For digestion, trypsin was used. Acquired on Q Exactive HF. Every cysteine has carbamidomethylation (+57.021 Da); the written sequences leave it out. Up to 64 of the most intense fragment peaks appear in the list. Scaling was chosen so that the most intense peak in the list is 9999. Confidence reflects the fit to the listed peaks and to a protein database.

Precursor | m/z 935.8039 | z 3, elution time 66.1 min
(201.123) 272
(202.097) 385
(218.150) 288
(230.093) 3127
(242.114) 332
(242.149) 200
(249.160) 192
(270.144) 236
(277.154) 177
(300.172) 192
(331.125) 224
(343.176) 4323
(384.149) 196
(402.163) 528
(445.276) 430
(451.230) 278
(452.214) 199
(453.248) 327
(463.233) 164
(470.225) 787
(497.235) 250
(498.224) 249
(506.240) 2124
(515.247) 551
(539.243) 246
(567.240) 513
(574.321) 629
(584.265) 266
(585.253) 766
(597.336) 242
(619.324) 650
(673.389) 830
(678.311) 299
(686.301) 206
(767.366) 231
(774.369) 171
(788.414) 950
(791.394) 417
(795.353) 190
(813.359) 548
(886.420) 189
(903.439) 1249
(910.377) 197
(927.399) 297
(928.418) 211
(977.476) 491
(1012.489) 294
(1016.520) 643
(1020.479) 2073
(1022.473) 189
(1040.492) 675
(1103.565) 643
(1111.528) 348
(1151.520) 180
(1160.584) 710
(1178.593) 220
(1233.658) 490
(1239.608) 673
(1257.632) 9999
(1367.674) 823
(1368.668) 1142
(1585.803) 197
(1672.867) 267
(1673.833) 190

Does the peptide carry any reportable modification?
Yes. The peptide carries the following: carbamylation on the N-terminus.

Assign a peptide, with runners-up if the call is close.
(carb)-WLYLSENALSSLQPGSLDDVENLAK
Posterior probability: 0.90

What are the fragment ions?
1257.632 [y12], 343.176 [b2], 230.093 [b1], 506.240 [b3], 1020.479 [b8], 903.439 [y8], 1368.668 [y13-NH3], 788.414 [y7], 673.389 [y6], 1367.674 [y13-H2O], 470.225 [internal PGSLD], 585.253 [internal PGSLDD], 1160.584 [y11], 1239.608 [y12-H2O], 619.324 [b4], 1016.520 [y9], 1103.565 [y10], 574.321 [y5], 402.163 [internal SENA], 445.276 [y4], 202.097 [a1], 242.114 [internal PGS], 218.150 [y2], 201.123 [y2-NH3], 331.125 [internal SEN], 242.149 [internal LQ], 1585.803 [y15], 249.160 [internal LY-CO], 886.420 [y8-NH3], 277.154 [internal LY]

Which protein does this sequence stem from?
Chondroadherin (Chad, O55226), residues 174 to 198.